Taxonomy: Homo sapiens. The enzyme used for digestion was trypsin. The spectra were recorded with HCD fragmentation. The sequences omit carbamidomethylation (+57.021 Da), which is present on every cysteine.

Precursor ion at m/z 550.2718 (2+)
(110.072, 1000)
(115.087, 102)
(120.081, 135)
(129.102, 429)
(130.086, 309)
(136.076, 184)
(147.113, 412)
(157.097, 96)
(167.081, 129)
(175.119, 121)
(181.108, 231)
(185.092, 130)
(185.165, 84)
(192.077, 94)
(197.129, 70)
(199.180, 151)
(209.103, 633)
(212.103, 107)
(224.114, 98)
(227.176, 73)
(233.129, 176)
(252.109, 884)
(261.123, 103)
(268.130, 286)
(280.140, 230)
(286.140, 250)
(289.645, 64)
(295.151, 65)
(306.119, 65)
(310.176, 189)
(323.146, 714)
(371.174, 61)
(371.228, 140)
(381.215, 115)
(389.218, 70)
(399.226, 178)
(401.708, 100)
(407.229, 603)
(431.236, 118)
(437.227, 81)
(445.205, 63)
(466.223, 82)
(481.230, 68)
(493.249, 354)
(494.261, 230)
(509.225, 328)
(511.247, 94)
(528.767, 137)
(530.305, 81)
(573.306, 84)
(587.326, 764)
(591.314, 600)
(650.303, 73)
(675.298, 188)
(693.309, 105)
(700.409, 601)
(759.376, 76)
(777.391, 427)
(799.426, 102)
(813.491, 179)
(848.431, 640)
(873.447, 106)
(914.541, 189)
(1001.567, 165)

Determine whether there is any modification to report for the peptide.
Yep: carbamylation on the N-terminus.

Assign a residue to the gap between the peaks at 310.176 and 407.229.
They sit 97.053 apart, and that matches proline (P) (residue mass 97.053).

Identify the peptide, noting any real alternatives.
[Carbamyl]-AHAWPSPYK (firm)

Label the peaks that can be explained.
110.072 = imm(H), 252.109 = b2, 323.146 = b3, 848.431 = y7, 209.103 = internal HA, 407.229 = y3, 591.314 = y5, 129.102 = y1-18, 777.391 = y6, 147.113 = y1, 493.249 = y8^2, 509.225 = b4, 130.086 = y1-17, 181.108 = internal HA-28, 494.261 = y4, 310.176 = y2, 675.298 = b6-18, 136.076 = imm(Y), 233.129 = internal PY-28, 185.092 = internal PS, 167.081 = internal PS-18, 693.309 = b6, 261.123 = internal PY, 224.114 = a2, 157.097 = internal PS-28, 573.306 = y5-18, 759.376 = y6-18, 389.218 = y3-18, 481.230 = a4, 295.151 = a3, 445.205 = internal PSPY, 371.174 = internal WPS

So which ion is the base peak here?
m/z 110.072 = imm(H); the immonium ion of histidine.

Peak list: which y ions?
y1, y2, y3, y4, y5, y6, y7 and y8.

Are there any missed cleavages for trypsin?
No missed sites.

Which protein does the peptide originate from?
Retinoic acid-induced protein 3 (GPRC5A, Q8NFJ5), residues 340 to 348.